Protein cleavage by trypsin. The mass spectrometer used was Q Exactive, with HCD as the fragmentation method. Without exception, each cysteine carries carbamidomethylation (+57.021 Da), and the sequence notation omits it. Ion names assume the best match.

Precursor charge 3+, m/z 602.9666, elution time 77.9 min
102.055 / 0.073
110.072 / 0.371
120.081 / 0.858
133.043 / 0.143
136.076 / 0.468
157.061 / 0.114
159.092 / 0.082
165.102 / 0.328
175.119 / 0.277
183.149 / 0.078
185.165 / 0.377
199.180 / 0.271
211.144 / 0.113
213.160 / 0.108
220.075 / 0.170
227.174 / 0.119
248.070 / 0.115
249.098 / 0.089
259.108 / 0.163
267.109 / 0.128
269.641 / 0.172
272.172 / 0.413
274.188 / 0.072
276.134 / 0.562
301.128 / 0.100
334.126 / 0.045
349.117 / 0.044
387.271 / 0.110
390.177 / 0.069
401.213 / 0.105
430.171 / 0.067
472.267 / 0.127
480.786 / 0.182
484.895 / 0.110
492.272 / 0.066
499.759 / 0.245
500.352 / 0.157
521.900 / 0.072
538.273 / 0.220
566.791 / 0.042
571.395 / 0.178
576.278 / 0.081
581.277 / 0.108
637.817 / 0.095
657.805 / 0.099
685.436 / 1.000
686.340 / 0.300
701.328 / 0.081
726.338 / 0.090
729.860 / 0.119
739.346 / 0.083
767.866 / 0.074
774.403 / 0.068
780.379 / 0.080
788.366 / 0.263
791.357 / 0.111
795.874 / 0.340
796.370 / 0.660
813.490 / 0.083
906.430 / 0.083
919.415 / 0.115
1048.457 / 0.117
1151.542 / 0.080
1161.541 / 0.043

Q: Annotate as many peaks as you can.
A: 136.08 -> Imm-Y | 272.17 -> y2 | 110.07 -> Imm-H | 175.12 -> y1 | 199.18 -> a2 | 788.37 -> y6 | 538.27 -> y4 | 269.64 -> y4^2 | 227.17 -> b2 | 401.21 -> y3 | 657.81 -> y10^2 | 726.34 -> y11^2 | 906.43 -> b7 | 576.28 -> y9^2 | 701.33 -> y5 | 1151.54 -> y9 | 102.06 -> Imm-E | 430.17 -> internal EHY

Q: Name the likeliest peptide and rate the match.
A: LLEHYSYLSYHEPR - 0.99

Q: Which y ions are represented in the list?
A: y1, y2, y3, y4, y5, y6, y9, y10 and y11.

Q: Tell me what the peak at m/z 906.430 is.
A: What appears at m/z 906.430 is b7, namely the first 7 residues (LLEHYSY), charge 1+.